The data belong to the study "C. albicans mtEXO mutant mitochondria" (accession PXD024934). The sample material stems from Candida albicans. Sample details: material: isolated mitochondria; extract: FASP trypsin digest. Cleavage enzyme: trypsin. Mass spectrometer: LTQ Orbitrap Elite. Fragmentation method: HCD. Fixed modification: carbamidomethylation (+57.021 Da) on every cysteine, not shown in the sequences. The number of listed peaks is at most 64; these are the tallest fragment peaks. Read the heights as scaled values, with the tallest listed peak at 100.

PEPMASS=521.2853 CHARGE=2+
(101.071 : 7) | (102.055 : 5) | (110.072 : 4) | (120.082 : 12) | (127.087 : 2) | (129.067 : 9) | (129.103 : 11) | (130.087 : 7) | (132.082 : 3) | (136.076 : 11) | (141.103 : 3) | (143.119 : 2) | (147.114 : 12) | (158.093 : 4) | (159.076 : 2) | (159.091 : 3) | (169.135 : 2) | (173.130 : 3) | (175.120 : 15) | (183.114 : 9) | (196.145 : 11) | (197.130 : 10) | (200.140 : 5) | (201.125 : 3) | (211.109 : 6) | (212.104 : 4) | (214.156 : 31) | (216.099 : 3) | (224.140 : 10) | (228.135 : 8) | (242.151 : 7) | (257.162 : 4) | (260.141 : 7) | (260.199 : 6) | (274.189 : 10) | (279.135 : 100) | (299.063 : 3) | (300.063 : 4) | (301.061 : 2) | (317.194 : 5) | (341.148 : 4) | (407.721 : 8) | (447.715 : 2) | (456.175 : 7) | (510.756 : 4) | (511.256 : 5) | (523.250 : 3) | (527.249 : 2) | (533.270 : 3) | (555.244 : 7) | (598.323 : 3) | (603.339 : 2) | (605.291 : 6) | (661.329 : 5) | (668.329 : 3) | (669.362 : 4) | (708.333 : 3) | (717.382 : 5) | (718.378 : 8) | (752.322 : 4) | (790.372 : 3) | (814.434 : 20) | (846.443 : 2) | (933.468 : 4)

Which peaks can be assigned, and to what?
147.114  y1 +K
260.199  y2 +L
603.339  y5 +EDV
717.382  y6 +N
814.434  y7 +P
407.721  y7++
228.135  b2 +IN
129.103  y1-H2O
130.087  y1-NH3
211.109  b2-NH3
200.140  a2
102.055  Imm-E

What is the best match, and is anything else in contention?
INPNEDVLK
ID confidence: high, 99%

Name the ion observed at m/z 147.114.
The peak at m/z 147.114 is the ion y1, which here means the last residue (K), charge 1+.

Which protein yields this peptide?
Uncharacterized protein (CAALFM_C104600CA, A0A1D8PDC7), residues 267 to 275.

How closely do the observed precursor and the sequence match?
A theoretical m/z of 521.2824 puts the error at +5.6 ppm.

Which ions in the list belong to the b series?
b2.